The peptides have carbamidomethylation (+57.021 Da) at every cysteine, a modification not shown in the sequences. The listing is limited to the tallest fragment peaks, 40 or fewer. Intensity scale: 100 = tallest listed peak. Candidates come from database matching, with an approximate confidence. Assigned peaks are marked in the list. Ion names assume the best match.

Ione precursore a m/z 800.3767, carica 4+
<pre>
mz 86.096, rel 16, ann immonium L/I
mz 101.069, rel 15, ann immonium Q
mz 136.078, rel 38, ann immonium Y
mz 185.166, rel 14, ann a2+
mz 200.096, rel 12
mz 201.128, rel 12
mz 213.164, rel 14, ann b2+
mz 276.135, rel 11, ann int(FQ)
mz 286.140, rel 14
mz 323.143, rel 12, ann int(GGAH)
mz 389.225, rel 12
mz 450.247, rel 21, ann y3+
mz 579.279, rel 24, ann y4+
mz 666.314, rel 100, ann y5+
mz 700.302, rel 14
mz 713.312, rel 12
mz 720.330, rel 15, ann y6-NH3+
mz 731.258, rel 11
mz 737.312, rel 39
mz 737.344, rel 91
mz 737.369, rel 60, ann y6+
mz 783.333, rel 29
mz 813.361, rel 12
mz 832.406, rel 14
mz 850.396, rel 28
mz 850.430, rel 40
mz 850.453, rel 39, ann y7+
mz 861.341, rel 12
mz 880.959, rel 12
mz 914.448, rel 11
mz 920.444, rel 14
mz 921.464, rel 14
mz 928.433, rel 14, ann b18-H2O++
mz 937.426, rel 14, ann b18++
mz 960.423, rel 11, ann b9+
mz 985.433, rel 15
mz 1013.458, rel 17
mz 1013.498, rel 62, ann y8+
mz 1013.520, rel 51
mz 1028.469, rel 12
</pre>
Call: VLSTNTDDNIGGAHFTETLAQYLASEFQR
Confidence: highly likely, 90%
Precursor error: -15.3 ppm
Explained intensity: 49%
Cleavages seen: 9 of 28
From protein: Heat shock 70 kDa protein 14 (HSPA14, Q0VDF9)
Precursor neutral mass: 3197.478 Da
Residues the ladder does not order: V1-L2, S3-N9, I10-T18, L19-Q21, F27-R29

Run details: Taxon: Homo sapiens. Sample conditions: strain: 201B7 induced pluripotent stem cell line (passage 32); material: cell lysate tryptic digest. Digested with trypsin. What were the spectra measured on? TripleTOF 5600.